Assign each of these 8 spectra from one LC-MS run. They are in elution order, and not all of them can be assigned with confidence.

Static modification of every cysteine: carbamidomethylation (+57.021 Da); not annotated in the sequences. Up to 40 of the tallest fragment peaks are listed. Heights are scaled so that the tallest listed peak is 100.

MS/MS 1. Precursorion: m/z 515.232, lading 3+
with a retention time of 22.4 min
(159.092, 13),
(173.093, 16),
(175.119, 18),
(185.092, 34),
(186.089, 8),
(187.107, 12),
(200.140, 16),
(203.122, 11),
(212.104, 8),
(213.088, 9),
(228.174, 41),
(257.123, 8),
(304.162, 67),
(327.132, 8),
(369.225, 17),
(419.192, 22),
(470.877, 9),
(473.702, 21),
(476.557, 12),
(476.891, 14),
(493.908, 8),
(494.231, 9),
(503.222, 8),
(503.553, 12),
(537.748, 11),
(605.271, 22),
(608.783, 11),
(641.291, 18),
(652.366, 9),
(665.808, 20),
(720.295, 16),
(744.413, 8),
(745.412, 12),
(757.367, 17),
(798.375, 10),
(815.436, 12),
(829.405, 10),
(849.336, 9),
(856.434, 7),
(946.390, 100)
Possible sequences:
1) DPNAAKPEDWDER selected as M+1 | 0.99
Monoisotopic mass: 1541.6746 Da; Precursor neutral mass: 1542.674 Da (M+1 peak)
Peaks accounted for: 175.12 (y1), 304.16 (y2), 419.19 (y3), 605.27 (y4), 720.30 (y5), 849.34 (y6), 946.39 (y7), 473.70 (y7++), 537.75 (y8++), 608.78 (y10++), 665.81 (y11++), 476.56 (y12+++), 213.09 (b2), 327.13 (b3), 185.09 (a2), 186.09 (int(NA)), 200.14 (int(AK)), 212.10 (int(PN)), 257.12 (int(NAA)), 159.09 (immonium W), 476.89 (y12+++ isotope)

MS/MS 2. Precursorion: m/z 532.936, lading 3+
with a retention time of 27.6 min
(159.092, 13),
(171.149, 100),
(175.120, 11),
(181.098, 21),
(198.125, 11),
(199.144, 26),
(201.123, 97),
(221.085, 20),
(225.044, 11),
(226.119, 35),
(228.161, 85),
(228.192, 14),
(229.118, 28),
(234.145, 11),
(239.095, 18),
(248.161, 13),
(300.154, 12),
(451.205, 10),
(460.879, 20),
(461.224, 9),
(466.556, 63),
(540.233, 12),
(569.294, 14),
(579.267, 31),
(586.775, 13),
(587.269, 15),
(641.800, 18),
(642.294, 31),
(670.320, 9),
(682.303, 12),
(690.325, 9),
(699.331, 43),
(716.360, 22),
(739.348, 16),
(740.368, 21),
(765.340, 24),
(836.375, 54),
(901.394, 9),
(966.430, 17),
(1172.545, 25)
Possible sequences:
1) VVPQSMTHFYSATK selected as M+1 | 0.90
Monoisotopic mass: 1594.7814 Da; Precursor neutral mass: 1595.786 Da (M+1 peak)
Peaks accounted for: 248.16 (y2), 569.29 (y5), 716.36 (y6), 1172.55 (y10), 586.78 (y10++), 699.33 (y12++), 466.56 (y12+++), 199.14 (b2), 641.80 (y11-H2O++), 642.29 (y11-NH3++), 690.33 (y12-H2O++), 587.27 (b10-NH3++), 171.15 (a2), 682.30 (int(PQSMTH))

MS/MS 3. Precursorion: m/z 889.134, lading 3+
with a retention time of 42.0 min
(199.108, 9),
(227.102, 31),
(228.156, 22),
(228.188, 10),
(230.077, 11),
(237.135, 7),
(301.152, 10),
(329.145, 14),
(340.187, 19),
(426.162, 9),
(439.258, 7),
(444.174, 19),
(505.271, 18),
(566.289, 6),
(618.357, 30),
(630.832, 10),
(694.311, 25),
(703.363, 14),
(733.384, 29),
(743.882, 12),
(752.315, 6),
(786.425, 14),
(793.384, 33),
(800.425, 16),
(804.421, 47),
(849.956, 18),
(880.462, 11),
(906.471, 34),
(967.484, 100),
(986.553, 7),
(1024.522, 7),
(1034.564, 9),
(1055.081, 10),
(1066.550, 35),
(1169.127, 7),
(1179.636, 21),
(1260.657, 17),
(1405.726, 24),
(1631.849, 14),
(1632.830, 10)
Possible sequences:
1) [Formyl]-SNVDLHVLKPEPELVYADLGSSVR | 0.80
2) S[Formyl]NVDLHVLKPEPELVYADLGSSVR | 0.05
The peaks do not settle the modification site.
Precursor neutral mass: 2664.380 Da
Peaks accounted for, assuming the first: 505.27 (y5), 618.36 (y6), 733.38 (y7), 804.42 (y8), 967.48 (y9), 1066.55 (y10), 1179.64 (y11), 1405.73 (y13), 703.36 (y13++), 1631.85 (y15), 880.46 (y16++), 986.55 (y18++), 1055.08 (y19++), 1169.13 (y21++), 230.08 (b2), 329.15 (b3), 444.17 (b4), 694.31 (b6), 793.38 (b7), 906.47 (b8), 1034.56 (b9), 1260.66 (b11), 630.83 (b11++), 743.88 (b13++), 800.43 (b14++), 849.96 (b15++), 1024.52 (b18++), 426.16 (b4-H2O), 301.15 (a3), 199.11 (int(PE-CO)), 227.10 (int(PE)), 237.14 (int(HV)), 340.19 (int(PEL)), 439.26 (int(PELV))

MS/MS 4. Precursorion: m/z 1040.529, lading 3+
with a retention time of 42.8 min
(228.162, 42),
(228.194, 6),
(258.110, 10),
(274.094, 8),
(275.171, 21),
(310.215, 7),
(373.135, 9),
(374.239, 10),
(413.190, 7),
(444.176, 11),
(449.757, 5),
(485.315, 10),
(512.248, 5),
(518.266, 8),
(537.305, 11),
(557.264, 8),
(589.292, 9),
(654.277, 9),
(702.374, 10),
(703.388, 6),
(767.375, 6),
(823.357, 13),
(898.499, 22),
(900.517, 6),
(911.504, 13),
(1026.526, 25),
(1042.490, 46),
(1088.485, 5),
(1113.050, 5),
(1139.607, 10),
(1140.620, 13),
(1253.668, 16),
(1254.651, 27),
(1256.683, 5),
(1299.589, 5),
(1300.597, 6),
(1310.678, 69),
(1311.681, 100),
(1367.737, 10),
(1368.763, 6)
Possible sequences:
1) GEADALN[Deamidated]LDGGFIYVAGKCGLVPVLAENQK | 0.90
Monoisotopic mass: 3118.5645 Da; Precursor neutral mass: 3118.565 Da
Peaks accounted for: 275.17 (y2), 518.27 (y4), 589.29 (y5), 702.37 (y6), 898.50 (y8), 449.76 (y8++), 258.11 (b3), 373.14 (b4), 444.18 (b5), 557.26 (b6), 1310.68 (y12-NH3), 654.28 (b7-H2O), 310.22 (int(LVP)), 1311.68 (y12-NH3 isotope)

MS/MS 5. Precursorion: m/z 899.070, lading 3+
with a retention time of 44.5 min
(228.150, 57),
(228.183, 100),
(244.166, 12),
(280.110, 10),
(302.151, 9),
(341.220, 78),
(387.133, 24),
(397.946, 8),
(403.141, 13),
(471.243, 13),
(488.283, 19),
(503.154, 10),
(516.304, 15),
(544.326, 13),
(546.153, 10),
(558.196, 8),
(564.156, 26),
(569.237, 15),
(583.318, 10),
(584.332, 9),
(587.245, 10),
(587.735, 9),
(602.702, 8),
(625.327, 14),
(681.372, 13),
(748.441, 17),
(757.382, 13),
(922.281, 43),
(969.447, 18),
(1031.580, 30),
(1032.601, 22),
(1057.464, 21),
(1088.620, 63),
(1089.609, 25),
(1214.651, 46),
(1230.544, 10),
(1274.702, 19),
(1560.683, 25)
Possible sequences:
1) ECGGCPTCPECLSVGPSVFIFPPK | 0.90
Monoisotopic mass: 2694.1950 Da; Precursor neutral mass: 2694.188 Da
Peaks accounted for: 244.17 (y2), 341.22 (y3), 488.28 (y4), 748.44 (y6), 1031.58 (y9), 516.30 (y9++), 1088.62 (y10), 1274.70 (y12), 564.16 (b5), 922.28 (b8), 546.15 (b5-H2O), 387.13 (int(CPE))

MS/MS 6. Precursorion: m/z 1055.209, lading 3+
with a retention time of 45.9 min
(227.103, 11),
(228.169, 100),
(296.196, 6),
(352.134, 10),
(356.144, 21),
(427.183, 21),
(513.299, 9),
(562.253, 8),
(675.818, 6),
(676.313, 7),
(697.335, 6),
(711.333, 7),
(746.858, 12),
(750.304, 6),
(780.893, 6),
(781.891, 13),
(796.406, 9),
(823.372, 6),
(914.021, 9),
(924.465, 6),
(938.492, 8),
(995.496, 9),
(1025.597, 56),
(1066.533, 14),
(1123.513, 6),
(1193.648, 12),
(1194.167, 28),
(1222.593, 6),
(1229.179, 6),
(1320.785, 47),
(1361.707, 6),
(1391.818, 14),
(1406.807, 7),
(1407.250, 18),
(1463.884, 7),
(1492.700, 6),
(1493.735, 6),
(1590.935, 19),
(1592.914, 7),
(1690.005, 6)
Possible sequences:
1) MGYPEEAPYDAIHVGAAAPVVPQALLDQLK | 0.90
Monoisotopic mass: 3162.6060 Da; Precursor neutral mass: 3162.605 Da
Peaks accounted for: 1025.60 (y9), 513.30 (y9++), 1320.79 (y12), 1391.82 (y13), 1590.94 (y16), 1690.01 (y17), 914.02 (y18++), 1193.65 (y23++), 1229.18 (y24++), 352.13 (b3), 296.20 (int(PVV)), 356.14 (int(PEE)), 427.18 (int(PEEA))

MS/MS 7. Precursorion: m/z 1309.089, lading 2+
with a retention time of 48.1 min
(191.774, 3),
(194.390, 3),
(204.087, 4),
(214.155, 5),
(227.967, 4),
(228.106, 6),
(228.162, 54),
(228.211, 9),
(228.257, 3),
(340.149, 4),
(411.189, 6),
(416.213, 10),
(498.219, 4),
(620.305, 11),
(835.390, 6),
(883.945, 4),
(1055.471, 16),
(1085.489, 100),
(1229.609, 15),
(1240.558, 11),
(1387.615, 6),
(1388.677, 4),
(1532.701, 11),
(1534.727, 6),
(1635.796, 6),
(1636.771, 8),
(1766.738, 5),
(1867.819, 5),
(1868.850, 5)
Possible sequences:
1) QIDASSFTMTFFGQGYSQGFGPDK selected as M+1 | 0.90
Monoisotopic mass: 2615.1639 Da; Precursor neutral mass: 2616.163 Da (M+1 peak)
Peaks accounted for: 416.21 (y4), 620.31 (y6), 835.39 (y8), 1055.47 (y10), 1240.56 (y12), 1387.62 (y13), 1867.82 (y17), 1868.85 (b17), 340.15 (b3-NH3), 411.19 (b4-NH3), 498.22 (b5-NH3), 214.16 (a2)

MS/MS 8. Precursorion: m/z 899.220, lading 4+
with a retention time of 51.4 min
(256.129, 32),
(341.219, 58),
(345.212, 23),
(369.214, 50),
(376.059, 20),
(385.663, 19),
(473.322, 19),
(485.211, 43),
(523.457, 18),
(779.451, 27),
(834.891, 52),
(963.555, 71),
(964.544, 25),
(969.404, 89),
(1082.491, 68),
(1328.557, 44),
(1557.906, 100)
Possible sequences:
1) HLEGMSDQAIMDLNLPTGIPIVYELDAALKPTK | 0.60
Precursor neutral mass: 3592.851 Da
Peaks accounted for: 345.21 (y3), 1557.91 (y14), 779.45 (y14++), 963.56 (y18++), 385.66 (b7++), 969.40 (b9), 485.21 (b9++), 1082.49 (b10), 1328.56 (b12), 834.89 (b15++), 256.13 (int(PTG)), 341.22 (int(LNL)), 369.21 (int(LPTG))

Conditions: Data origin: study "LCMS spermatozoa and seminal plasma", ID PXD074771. The specimen is from Equus caballus. Ejaculates separated into seminal plasma and sperm pellet; proteins digested and analysed by Vanquish nanoLC with Orbitrap Exploris 240 in DDA mode; Sequest HT search against horse UniProt proteome, 1% FDR. Sample details: material: spermatozoa (semen pellet). Peptides were generated by digestion with trypsin. Fragmentation method: HCD.